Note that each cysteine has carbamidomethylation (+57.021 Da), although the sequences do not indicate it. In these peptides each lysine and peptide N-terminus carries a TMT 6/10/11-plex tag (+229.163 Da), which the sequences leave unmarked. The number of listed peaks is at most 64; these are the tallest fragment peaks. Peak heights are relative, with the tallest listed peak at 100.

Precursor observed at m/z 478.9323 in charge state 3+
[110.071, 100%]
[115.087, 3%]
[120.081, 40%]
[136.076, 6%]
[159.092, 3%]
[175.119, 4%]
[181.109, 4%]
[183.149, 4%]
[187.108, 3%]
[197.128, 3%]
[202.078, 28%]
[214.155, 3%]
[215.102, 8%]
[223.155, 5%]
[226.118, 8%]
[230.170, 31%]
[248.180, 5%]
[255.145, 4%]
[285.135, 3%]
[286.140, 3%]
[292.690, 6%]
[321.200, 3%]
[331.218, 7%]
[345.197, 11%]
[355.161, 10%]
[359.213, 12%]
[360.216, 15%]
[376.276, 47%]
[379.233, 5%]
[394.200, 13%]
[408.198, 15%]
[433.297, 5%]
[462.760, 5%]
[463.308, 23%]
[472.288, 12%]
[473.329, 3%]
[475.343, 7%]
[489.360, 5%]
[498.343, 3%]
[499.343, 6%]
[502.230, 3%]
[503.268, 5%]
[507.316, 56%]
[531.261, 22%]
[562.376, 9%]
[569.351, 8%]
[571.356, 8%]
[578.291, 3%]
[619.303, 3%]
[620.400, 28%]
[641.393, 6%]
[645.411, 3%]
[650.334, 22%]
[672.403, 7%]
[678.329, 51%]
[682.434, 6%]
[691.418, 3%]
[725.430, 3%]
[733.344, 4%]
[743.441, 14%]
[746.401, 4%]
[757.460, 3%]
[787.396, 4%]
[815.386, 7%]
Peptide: N[Deamidated]GEFHIMK
Confidence in the match: firm, 99%
Could also be: none close
Elemental formula: C59[13C]8H105N13[15N]2O17S | Calculated monoisotopic mass: 1433.7743 Da | Share of listed intensity explained: 59% | Cleavages seen: 6 of 7 | Measured neutral mass: 1433.775 Da | Order taken from the database: G2-E3
Annotated peaks: 110.071 is H immonium, 120.081 is F immonium, 230.170 is whole tag, 285.135 is int(FH), 345.197 is b(1), 376.276 is y(1), 379.233 is y(4)^2, 408.198 is b(5)^2, 503.268 is a(3), 507.316 is y(2), 531.261 is b(3), 620.400 is y(3), 650.334 is a(4), 678.329 is b(4), 757.460 is y(4), 787.396 is a(5), 815.386 is b(5)

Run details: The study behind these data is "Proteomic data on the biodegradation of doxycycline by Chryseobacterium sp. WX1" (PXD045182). The sample was prepared from Chryseobacterium sp. P567. Protease: trypsin. Fragmentation was carried out by HCD, with Orbitrap Exploris 480 as the instrument.